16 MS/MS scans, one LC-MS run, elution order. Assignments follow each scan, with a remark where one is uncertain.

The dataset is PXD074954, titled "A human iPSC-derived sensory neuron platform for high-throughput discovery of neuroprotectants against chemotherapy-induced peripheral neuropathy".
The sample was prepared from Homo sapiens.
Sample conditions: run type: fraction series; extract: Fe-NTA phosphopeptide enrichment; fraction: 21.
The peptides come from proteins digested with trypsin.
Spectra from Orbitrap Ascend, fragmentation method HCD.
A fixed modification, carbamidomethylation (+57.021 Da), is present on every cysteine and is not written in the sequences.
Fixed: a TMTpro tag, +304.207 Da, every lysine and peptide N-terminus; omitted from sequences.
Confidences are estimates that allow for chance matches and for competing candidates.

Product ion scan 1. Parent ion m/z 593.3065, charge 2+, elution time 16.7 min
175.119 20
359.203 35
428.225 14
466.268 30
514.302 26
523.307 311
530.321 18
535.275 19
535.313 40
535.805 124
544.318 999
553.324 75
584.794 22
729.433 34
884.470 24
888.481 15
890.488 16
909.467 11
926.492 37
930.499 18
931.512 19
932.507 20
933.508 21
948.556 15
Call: AQRS(ph)PSR
ID confidence: 98%
Error: -0.3 ppm | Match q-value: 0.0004 | Species: Homo sapiens
Ion assignments:
y1: 175.12
y3: 359.20
y4-H3PO4: 428.23
b4-H3PO4: 729.43
prec-H3PO4(2+): 544.32
prec-NH3(2+): 584.79

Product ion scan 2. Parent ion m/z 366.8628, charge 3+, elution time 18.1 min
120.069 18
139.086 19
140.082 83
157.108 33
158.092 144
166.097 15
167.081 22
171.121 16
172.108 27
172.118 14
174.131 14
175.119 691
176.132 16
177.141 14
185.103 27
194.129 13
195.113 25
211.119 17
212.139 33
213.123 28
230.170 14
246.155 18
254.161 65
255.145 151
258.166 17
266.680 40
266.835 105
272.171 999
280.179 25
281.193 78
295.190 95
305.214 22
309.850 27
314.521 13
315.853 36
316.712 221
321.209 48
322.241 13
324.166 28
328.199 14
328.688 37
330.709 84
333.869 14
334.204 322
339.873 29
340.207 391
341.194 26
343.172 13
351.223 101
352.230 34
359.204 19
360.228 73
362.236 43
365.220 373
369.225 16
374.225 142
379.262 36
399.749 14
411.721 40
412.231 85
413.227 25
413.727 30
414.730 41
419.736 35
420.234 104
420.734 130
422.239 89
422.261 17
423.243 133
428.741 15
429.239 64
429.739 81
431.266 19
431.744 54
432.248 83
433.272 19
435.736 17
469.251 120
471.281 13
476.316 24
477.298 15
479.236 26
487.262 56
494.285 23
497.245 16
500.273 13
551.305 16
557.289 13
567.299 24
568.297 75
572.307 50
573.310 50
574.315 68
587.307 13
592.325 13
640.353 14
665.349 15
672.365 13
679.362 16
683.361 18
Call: GARAS(ph)PR
ID confidence: 99%
Error: -0.2 ppm | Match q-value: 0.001 | Species: Homo sapiens
Ion assignments:
y1: 175.12
y2: 272.17
b1: 362.24
b2: 433.27
b3(2+): 295.19
b4(2+): 330.71
y1-H2O: 157.11
y1-NH3: 158.09
y2-H2O: 254.16
y2-NH3: 255.15
y3-H3PO4: 341.19
y4-H3PO4: 412.23
b5-H3PO4(2+): 365.22
prec-H3PO4(3+): 334.20
tag ion: 305.21

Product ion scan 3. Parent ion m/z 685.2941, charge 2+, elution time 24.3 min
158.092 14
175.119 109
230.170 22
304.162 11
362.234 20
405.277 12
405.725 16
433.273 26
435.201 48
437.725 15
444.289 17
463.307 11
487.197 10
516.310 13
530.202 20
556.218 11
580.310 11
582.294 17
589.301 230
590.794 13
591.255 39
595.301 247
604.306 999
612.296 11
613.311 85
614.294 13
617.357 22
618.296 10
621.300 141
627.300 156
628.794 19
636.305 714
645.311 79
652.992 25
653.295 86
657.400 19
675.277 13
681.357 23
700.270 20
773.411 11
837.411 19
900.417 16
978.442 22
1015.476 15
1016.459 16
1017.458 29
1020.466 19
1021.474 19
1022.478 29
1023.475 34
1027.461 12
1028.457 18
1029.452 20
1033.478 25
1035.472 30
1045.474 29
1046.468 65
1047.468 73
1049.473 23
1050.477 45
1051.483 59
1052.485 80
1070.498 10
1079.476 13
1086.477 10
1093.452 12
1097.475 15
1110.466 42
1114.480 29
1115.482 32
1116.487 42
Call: GAM(ox)TSS(ph)MER
ID confidence: 50%
Alternative assignments: GAM(ox)TS(ph)SMER [45%]
Localization is not certain.
Species: Homo sapiens
Ion assignments (best match):
y1: 175.12
y2: 304.16
y3: 435.20
b1: 362.23
b2: 433.27
b3: 580.31
b4: 681.36
y1-NH3: 158.09
y5-H3PO4: 591.26
b3-CH4SO: 516.31
b4-CH4SO: 617.36
b6-H3PO4: 837.41
a2: 405.28
prec-H3PO4(2+): 636.31
prec-CH4SO(2+): 653.30

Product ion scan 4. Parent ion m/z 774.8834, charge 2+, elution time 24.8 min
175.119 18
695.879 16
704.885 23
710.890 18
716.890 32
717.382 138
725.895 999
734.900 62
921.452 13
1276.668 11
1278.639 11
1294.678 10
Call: S(ph)RGQGYVGGQR
ID confidence: 60%
Alternative assignments: something unlisted [40%]
Ion assignments:
y1: 175.12
y9: 921.45
b10-H3PO4: 1276.67
prec-H3PO4(2+): 725.90

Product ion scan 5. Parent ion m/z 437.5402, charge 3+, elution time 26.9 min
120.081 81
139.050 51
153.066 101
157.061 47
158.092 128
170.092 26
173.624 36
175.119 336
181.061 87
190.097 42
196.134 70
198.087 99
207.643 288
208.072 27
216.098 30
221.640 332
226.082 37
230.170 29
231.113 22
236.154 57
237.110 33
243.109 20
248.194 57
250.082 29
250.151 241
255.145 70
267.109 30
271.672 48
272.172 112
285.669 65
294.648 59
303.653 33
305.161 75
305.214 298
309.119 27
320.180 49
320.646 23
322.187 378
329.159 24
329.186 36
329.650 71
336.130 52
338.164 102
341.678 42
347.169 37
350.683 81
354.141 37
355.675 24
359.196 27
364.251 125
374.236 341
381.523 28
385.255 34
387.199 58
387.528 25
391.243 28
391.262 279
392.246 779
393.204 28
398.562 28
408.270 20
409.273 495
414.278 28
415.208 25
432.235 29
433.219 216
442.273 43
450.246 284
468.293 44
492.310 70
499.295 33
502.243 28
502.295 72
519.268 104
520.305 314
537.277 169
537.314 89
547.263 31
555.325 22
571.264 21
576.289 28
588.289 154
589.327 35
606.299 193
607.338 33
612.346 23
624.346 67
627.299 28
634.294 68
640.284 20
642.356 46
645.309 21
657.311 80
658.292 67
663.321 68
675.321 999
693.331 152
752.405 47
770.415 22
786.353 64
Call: SQSS(ph)SQFR
ID confidence: 85%
Alternative assignments: SQSSS(ph)QFR [10%]
Localization is not certain.
Error: -0.0 ppm | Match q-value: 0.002 | Species: Homo sapiens
Ion assignments (best match):
y1: 175.12
y2: 322.19
y3: 450.25
y4: 537.28
b1: 392.25
b2: 520.31
b3: 607.34
y1-NH3: 158.09
y2-NH3: 305.16
y3-H2O: 432.24
y3-NH3: 433.22
y4-H2O: 519.27
y5-H3PO4: 606.30
y5-H3PO4(2+): 303.65
y6-H3PO4: 693.33
y6-H3PO4(2+): 347.17
b2-H2O: 502.30
b3-H2O: 589.33
a1: 364.25
a2: 492.31
imm F: 120.08
tag ion: 305.21

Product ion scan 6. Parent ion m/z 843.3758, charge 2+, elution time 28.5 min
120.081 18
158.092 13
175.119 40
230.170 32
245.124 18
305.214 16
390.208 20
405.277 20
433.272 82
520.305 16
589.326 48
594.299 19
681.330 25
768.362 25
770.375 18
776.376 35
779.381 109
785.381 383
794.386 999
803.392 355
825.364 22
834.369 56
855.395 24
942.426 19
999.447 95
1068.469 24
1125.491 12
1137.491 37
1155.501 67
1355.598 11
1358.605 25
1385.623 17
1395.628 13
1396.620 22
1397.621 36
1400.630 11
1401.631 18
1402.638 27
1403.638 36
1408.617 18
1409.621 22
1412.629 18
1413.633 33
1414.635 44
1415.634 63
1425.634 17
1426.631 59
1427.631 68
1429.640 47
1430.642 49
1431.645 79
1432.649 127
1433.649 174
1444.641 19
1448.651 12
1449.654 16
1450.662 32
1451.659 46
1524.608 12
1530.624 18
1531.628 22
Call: QSS(ph)GSSSSGFGASR
ID confidence: 98%
Error: -0.5 ppm | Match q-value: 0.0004 | Species: Homo sapiens
Ion assignments:
y1: 175.12
y4: 390.21
y6: 594.30
y7: 681.33
y8: 768.36
y9: 855.40
y10: 942.43
y11: 999.45
b1: 433.27
b2: 520.31
y1-NH3: 158.09
y2-NH3: 245.12
y12-H3PO4: 1068.47
y13-H3PO4: 1155.50
b3-H3PO4: 589.33
a1: 405.28
prec-H3PO4(2+): 794.39
prec-H2O(2+): 834.37
imm F: 120.08
tag ion: 305.21

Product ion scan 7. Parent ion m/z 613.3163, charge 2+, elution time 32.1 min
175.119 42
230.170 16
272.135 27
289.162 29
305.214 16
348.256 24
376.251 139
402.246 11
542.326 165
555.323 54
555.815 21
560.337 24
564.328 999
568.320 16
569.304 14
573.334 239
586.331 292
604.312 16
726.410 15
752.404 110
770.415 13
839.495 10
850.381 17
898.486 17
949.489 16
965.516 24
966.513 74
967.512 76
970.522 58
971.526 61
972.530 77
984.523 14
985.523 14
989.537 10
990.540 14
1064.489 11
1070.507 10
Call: APS(ph)PSINR
ID confidence: 99%
Error: -0.6 ppm | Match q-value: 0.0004 | Species: Homo sapiens
Ion assignments:
y1: 175.12
y2: 289.16
y3: 402.25
y5: 586.33
y7: 850.38
b1: 376.25
y2-NH3: 272.14
y5-H2O: 568.32
y5-NH3: 569.30
y7-H3PO4: 752.40
b3-H3PO4: 542.33
b5-H3PO4: 726.41
b6-H3PO4: 839.50
a1: 348.26
prec-H3PO4(2+): 564.33
prec-H2O(2+): 604.31
tag ion: 305.21

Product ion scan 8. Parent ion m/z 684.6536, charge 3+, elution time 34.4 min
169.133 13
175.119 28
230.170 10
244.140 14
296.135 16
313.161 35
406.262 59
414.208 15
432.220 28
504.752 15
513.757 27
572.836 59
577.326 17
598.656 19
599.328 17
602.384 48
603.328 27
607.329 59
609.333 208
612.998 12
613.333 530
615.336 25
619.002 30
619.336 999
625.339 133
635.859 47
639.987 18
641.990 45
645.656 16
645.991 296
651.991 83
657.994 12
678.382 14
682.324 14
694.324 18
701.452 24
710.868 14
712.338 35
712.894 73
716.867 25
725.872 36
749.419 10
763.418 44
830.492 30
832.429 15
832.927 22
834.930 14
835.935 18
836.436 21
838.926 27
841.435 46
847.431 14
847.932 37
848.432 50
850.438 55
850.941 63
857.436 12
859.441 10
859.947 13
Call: TPVVESARPNS(ph)TSS(ph)R
ID confidence: 70%
Alternative assignments: TPVVESARPNS(ph)TS(ph)SR [15%]; something unlisted [15%]
Localization is not certain.
Species: Homo sapiens
Ion assignments (best match):
y1: 175.12
b1: 406.26
b3: 602.38
b4: 701.45
b5: 830.49
b8(2+): 572.84
b10(2+): 678.38
y2-H3PO4: 244.14
y4-H3PO4: 432.22
b11-H3PO4(2+): 712.89
b12-H3PO4(2+): 763.42
prec-H3PO4(3+): 651.99

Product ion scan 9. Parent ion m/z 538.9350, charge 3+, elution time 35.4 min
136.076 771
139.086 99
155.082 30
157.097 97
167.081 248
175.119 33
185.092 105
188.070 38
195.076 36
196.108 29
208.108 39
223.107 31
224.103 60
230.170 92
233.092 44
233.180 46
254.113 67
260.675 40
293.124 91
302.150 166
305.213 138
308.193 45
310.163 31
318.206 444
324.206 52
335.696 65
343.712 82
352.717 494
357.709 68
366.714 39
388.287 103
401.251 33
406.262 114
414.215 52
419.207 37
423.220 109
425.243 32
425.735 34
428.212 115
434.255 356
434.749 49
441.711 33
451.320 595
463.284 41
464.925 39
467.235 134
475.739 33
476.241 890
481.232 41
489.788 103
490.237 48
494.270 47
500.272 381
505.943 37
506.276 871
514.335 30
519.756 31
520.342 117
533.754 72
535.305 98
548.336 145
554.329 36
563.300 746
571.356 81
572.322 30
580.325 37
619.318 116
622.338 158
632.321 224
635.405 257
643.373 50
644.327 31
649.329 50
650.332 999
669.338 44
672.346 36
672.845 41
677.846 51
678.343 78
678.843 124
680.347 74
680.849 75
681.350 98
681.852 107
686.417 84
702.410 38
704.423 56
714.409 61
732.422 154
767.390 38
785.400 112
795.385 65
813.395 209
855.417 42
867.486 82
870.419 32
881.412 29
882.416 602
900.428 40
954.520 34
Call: EESYS(ph)PSK
ID confidence: 99%
Error: -0.2 ppm | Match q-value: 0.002 | Species: Homo sapiens
Ion assignments:
y1: 451.32
y3: 635.41
y3(2+): 318.21
b1: 434.26
b2: 563.30
b3: 650.33
b4: 813.40
y2-H2O: 520.34
y2-H2O(2+): 260.68
y4-H3PO4: 704.42
y4-H3PO4(2+): 352.72
y5-H3PO4: 867.49
y6-H3PO4: 954.52
b3-H2O: 632.32
b4-H2O: 795.39
b5-H3PO4: 882.42
a1: 406.26
a2: 535.31
a3: 622.34
a4: 785.40
prec-H3PO4(3+): 506.28
internal PS-CO: 157.10
internal PS-H2O: 167.08
internal PS: 185.09
imm Y: 136.08
tag ion: 305.21

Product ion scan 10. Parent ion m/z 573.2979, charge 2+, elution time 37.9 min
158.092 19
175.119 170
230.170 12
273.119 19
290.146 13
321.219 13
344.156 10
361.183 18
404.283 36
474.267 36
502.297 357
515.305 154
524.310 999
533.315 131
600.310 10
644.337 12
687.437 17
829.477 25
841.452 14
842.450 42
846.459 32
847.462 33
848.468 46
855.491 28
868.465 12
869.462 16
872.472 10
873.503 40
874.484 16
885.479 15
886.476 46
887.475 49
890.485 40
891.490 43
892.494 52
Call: VTS(ph)IADR
ID confidence: 55%
Alternative assignments: VT(ph)SIADR [45%]
Localization is not certain.
Ion assignments (best match):
y1: 175.12
y2: 290.15
y3: 361.18
y4: 474.27
b1: 404.28
y1-NH3: 158.09
y2-NH3: 273.12
y3-NH3: 344.16
b4-H3PO4: 687.44
b6-H3PO4: 873.50
a3: 644.34
prec-H3PO4(2+): 524.31

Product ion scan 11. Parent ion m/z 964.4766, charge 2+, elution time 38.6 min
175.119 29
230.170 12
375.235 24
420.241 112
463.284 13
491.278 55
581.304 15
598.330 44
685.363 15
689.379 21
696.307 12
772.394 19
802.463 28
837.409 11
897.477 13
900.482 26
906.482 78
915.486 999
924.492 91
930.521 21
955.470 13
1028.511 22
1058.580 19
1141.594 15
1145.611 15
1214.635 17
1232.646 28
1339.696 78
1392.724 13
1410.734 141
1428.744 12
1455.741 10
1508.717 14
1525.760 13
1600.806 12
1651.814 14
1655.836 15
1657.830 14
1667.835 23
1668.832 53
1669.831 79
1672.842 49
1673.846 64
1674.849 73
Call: DAPTIQQSSPGS(ph)SLR
ID confidence: 95%
Error: +0.7 ppm | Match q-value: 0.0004 | Species: Homo sapiens
Ion assignments:
y1: 175.12
y3: 375.24
y6: 696.31
y14: 1508.72
b1: 420.24
b2: 491.28
b4: 689.38
b5: 802.46
b6: 930.52
b7: 1058.58
b8: 1145.61
b9: 1232.65
y6-H3PO4: 598.33
y7-H3PO4: 685.36
y8-H3PO4: 772.39
y10-H3PO4: 1028.51
y11-H3PO4: 1141.59
y13-H3PO4: 1339.70
y14-H3PO4: 1410.73
b9-H2O: 1214.64
b12-H3PO4: 1455.74
a2: 463.28
prec-H3PO4(2+): 915.49
prec-H2O(2+): 955.47

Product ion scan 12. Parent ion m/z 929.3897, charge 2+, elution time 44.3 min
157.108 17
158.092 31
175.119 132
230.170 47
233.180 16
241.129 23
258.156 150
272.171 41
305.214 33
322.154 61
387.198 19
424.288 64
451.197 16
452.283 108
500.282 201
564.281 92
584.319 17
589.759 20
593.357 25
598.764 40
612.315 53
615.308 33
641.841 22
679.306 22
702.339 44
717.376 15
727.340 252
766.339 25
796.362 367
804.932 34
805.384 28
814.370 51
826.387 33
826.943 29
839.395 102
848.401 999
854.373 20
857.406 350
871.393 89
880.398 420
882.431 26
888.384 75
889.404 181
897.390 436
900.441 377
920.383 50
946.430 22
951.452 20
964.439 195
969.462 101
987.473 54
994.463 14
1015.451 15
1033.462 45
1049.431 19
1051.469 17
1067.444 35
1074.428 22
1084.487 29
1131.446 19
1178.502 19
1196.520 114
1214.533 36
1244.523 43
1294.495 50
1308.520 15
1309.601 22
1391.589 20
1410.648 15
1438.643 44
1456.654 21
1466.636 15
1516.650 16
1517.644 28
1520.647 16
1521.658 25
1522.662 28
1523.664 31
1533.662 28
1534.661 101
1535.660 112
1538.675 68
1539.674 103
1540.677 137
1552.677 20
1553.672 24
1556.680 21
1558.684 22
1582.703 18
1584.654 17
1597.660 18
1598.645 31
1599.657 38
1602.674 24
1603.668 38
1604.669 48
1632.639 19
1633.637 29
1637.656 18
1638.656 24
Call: FCDS(ph)PTSDLEM(ox)R
ID confidence: 99%
Error: +0.1 ppm | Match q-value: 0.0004 | Species: Homo sapiens
Ion assignments:
y1: 175.12
y2: 322.15
y3: 451.20
y4: 564.28
y5: 679.31
y6: 766.34
y8: 964.44
y9: 1131.45
b1: 452.28
b2: 612.32
b3: 727.34
b8: 1294.50
y1-H2O: 157.11
y1-NH3: 158.09
y2-CH4SO: 258.16
y3-CH4SO: 387.20
y4-CH4SO: 500.28
y5-CH4SO: 615.31
y6-CH4SO: 702.34
y8-CH4SO: 900.44
y8-H2O: 946.43
y9-H3PO4: 1033.46
y9-CH4SO: 1067.44
y11-H3PO4: 1308.52
b4-H3PO4: 796.36
b6-H3PO4: 994.46
b6-H2O: 1074.43
b8-H3PO4: 1196.52
b9-H3PO4: 1309.60
b10-H3PO4: 1438.64
a1: 424.29
a2: 584.32
prec-H3PO4(2+): 880.40
prec-CH4SO(2+): 897.39
prec-H2O(2+): 920.38
tag ion: 305.21

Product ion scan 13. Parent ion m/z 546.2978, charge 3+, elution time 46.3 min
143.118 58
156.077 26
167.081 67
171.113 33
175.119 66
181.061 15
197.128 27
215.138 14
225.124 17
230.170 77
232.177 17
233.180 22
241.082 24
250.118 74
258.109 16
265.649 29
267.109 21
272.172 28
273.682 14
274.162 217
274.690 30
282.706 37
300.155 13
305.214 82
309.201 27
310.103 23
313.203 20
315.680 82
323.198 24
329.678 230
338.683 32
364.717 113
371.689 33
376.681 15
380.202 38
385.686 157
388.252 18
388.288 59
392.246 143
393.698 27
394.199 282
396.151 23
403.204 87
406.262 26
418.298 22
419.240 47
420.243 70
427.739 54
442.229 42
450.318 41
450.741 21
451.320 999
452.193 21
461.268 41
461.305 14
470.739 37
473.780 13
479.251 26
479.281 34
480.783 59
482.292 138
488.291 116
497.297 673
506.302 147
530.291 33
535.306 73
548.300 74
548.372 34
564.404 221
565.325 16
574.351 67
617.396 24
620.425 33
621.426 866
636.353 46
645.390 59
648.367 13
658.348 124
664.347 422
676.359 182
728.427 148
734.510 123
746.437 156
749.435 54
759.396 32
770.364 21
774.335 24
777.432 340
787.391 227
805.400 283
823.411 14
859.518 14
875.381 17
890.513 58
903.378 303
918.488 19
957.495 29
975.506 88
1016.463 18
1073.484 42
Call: SSS(ph)QELGLK
ID confidence: 90%
Alternative assignments: SS(ph)SQELGLK [5%]
Localization is not certain.
Error: -0.9 ppm | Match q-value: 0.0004 | Species: Homo sapiens
Ion assignments (best match):
y1: 451.32
y2: 564.40
y2(2+): 282.71
y3: 621.43
y4: 734.51
b1: 392.25
b2: 479.28
b4: 774.34
b5: 903.38
b6: 1016.46
b7: 1073.48
b2-H2O: 461.27
b3-H3PO4: 548.30
b4-H3PO4: 676.36
b5-H3PO4: 805.40
b6-H3PO4: 918.49
b7-H3PO4: 975.51
a5: 875.38
internal ELG: 300.16
tag ion: 305.21

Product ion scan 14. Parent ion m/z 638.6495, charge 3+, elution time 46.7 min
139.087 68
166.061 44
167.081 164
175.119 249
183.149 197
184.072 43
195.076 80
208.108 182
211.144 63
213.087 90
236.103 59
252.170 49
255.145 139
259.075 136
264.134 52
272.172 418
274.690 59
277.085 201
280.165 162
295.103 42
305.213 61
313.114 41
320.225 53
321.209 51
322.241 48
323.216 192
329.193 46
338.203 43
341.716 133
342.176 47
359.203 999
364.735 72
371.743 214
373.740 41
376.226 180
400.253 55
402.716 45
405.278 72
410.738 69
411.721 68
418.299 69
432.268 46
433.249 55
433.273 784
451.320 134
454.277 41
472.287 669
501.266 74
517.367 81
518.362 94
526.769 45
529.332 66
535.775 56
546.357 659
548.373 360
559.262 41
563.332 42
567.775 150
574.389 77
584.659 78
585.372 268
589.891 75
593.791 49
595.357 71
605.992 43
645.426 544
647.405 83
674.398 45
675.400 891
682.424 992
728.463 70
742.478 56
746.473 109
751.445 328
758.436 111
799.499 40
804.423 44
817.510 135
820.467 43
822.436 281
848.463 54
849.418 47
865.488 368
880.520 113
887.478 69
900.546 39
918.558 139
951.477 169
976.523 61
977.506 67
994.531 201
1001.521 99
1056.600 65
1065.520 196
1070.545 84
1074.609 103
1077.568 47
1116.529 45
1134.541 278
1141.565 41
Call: QLEM(ox)ENS(ph)PLLSPR
ID confidence: 99%
Error: -1.2 ppm | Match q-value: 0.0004 | Species: Homo sapiens
Ion assignments:
y1: 175.12
y2: 272.17
y3: 359.20
y4: 472.29
y5: 585.37
y6: 682.42
y6(2+): 341.72
y7: 849.42
b1: 433.27
b2: 546.36
b3: 675.40
b4: 822.44
b5: 951.48
b6: 1065.52
y2-NH3: 255.15
y3-NH3: 342.18
y4-H2O: 454.28
y7-H3PO4: 751.45
y7-H3PO4(2+): 376.23
y8-H3PO4: 865.49
y8-H3PO4(2+): 433.25
y9-H3PO4: 994.53
y10-H3PO4: 1141.57
b2-NH3: 529.33
b4-CH4SO: 758.44
b4-H2O: 804.42
b5-CH4SO: 887.48
b6-CH4SO: 1001.52
b7-H3PO4: 1134.54
a1: 405.28
a2: 518.36
a3: 647.41
prec-H3PO4(3+): 605.99
internal PL-CO: 183.15
internal PL: 211.14
internal EM(ox)-H2O: 259.08
internal EM(ox): 277.09
tag ion: 305.21

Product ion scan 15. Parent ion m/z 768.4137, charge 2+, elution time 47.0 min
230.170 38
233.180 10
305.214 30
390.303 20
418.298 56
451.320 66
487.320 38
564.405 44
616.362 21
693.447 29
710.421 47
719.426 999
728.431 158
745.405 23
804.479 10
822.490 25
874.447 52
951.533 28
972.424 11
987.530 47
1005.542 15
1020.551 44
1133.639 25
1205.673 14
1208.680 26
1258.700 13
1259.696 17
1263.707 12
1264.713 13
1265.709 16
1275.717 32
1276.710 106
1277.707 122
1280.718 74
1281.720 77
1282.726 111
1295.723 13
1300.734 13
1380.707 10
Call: LS(ph)EEELK
ID confidence: 50%
Alternative assignments: IS(ph)EEEIK [50%]
The sequence fits with Ile and with Leu.
Ion assignments (best match):
y1: 451.32
y2: 564.41
y3: 693.45
y4: 822.49
y5: 951.53
b1: 418.30
b5: 972.42
y4-H2O: 804.48
y6-H3PO4: 1020.55
b2-H3PO4: 487.32
b3-H3PO4: 616.36
b4-H3PO4: 745.41
b5-H3PO4: 874.45
b6-H3PO4: 987.53
a1: 390.30
prec-H3PO4(2+): 719.43
tag ion: 305.21

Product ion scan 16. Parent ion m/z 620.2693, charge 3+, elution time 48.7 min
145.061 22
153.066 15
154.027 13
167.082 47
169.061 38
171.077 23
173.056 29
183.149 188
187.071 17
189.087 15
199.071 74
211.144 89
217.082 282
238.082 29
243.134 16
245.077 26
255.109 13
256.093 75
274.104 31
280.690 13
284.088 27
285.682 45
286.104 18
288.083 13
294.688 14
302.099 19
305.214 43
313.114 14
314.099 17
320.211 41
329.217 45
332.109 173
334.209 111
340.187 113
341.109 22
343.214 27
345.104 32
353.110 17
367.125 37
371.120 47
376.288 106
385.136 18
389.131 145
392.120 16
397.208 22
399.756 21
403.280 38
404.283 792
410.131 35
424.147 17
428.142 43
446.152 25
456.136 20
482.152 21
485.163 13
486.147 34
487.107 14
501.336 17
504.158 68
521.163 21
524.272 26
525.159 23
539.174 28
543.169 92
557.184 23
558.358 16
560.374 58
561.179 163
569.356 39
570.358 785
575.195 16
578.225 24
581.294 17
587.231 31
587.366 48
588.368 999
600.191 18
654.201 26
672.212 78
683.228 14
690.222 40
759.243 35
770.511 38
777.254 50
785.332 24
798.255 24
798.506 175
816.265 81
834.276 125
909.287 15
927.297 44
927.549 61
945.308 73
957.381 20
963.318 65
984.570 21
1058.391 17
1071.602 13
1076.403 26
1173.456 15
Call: VPSPLEGSEGDGDT(ph)D
ID confidence: 99%
Error: +1.0 ppm | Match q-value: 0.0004 | Species: Homo sapiens
Ion assignments:
y4: 487.11
b1: 404.28
b2: 501.34
b3: 588.37
b5: 798.51
b6: 927.55
b7: 984.57
b8: 1071.60
y2-H3PO4: 217.08
y3-H3PO4: 332.11
y4-H3PO4: 389.13
y5-H3PO4: 504.16
y6-H3PO4: 561.18
y7-H3PO4: 690.22
y8-H3PO4: 777.25
y9-H3PO4: 834.28
y10-H3PO4: 963.32
y11-H3PO4: 1076.40
y12-H3PO4: 1173.46
b3-H2O: 570.36
a1: 376.29
a3: 560.37
a5: 770.51
internal GS: 145.06
internal EG-H2O: 169.06
internal GD: 173.06
internal PL-CO: 183.15
internal EG: 187.07
internal PL: 211.14
internal LE: 243.13
internal EGS-H2O: 256.09
internal EGS: 274.10
internal EGD-H2O: 284.09
internal DGD: 288.08
internal EGD: 302.10
internal PLE: 340.19
internal GDGD: 345.10
internal PLEG: 397.21
internal PSPLE: 524.27
internal PSPLEG: 581.29
tag ion: 305.21